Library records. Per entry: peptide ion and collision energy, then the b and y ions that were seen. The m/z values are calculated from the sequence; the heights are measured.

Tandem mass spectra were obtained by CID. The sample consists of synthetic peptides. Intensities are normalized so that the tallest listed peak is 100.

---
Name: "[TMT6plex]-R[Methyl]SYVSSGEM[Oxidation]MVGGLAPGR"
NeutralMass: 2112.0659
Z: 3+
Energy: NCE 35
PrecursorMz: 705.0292
MZ: [244.163, 314.182, 325.695, 329.193, 363.716, 375.229, 400.287, 418.745, 429.237, 462.261, 487.319, 490.772, 502.754, 513.314, 555.293, 567.276, 570.336, 595.786, 627.357, 628.811, 639.302, 650.382, 694.331, 726.426, 732.353, 743.865, 749.451, 772.376, 800.887, 813.884, 836.483, 857.466, 892.947, 923.515, 941.474, 969.984, 980.536, 1004.502, 1109.579, 1133.544, 1190.566, 1256.614, 1387.655]
intensity: [2.0, 1.0, 3.0, 24.0, 3.0, 2.0, 22.0, 1.0, 5.0, 5.0, 6.0, 13.0, 5.0, 10.0, 28.0, 6.0, 24.0, 4.0, 100.0, 65.0, 6.0, 7.0, 30.0, 38.0, 6.0, 50.0, 7.0, 35.0, 20.0, 10.0, 4.0, 34.0, 40.0, 2.0, 7.0, 14.0, 39.0, 6.0, 6.0, 1.0, 2.0, 5.0, 2.0]
assignment: ["b2++", "y7++", "b3++", "y3", "y8++", "b4++", "b1", "b5++", "y9++", "b6++", "b2", "b7++", "y10++", "y5", "b8++", "y11++", "y6", "y12++", "y7", "b9++", "y13++", "b3", "b10++", "y8", "y15++", "b11++", "b4", "b12++", "b13++", "y16++", "b5", "y9", "b15++", "b6", "b16++", "b17++", "b7", "y10", "b8", "y11", "y12", "b9", "b10"]

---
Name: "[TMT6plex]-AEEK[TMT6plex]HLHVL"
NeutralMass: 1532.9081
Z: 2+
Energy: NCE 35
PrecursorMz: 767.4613
MZ: [301.207, 368.229, 430.250, 481.313, 527.308, 559.292, 583.850, 618.372, 652.380, 701.914, 916.550, 975.630, 1053.609, 1104.673, 1166.693, 1233.715]
intensity: [1.0, 5.0, 4.0, 1.0, 12.0, 7.0, 19.0, 2.0, 100.0, 75.0, 4.0, 5.0, 7.0, 3.0, 12.0, 1.0]
assignment: ["b1", "y3", "b2", "y4", "b5++", "b3", "b6++", "y5", "b7++", "b8++", "b4", "y6", "b5", "y7", "b6", "y8"]

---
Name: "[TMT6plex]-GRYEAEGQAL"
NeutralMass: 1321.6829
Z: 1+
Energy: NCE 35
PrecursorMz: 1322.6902
MZ: [443.293, 606.356, 735.399, 806.436, 935.478, 992.500, 1036.506, 1120.558, 1191.596]
intensity: [8.0, 7.0, 37.0, 19.0, 100.0, 9.0, 5.0, 16.0, 20.0]
assignment: ["b2", "b3", "b4", "b5", "b6", "b7", "y9", "b8", "b9"]

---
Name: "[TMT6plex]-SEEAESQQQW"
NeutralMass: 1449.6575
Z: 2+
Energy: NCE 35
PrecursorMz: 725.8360
MZ: [317.202, 333.156, 446.245, 461.214, 575.287, 589.273, 646.325, 676.305, 775.367, 805.348, 862.399, 876.385, 990.458, 1005.427, 1118.516, 1246.575]
intensity: [2.7, 16.4, 6.8, 15.1, 15.1, 8.2, 27.4, 43.8, 100.0, 12.3, 30.1, 11.0, 83.5, 4.1, 52.0, 13.7]
assignment: ["b1", "y2", "b2", "y3", "b3", "y4", "b4", "y5", "b5", "y6", "b6", "y7", "b7", "y8", "b8", "b9"]

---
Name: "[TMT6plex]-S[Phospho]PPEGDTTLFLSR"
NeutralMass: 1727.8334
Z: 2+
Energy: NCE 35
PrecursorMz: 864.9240
MZ: [368.721, 375.235, 397.169, 522.303, 591.274, 618.317, 635.388, 666.843, 720.317, 736.435, 837.483, 892.365, 952.510, 1009.531, 1138.574, 1235.627, 1332.679, 1354.613, 1467.697]
intensity: [2.0, 1.0, 35.0, 4.0, 2.0, 1.0, 2.0, 10.0, 4.0, 2.0, 28.0, 7.0, 1.0, 7.0, 2.0, 4.0, 100.0, 2.0, 1.0]
assignment: ["y6++", "y3", "b1", "y4", "b3", "y11++", "y5", "y12++", "b4", "y6", "y7", "b6", "y8", "y9", "y10", "y11", "y12", "b10", "b11"]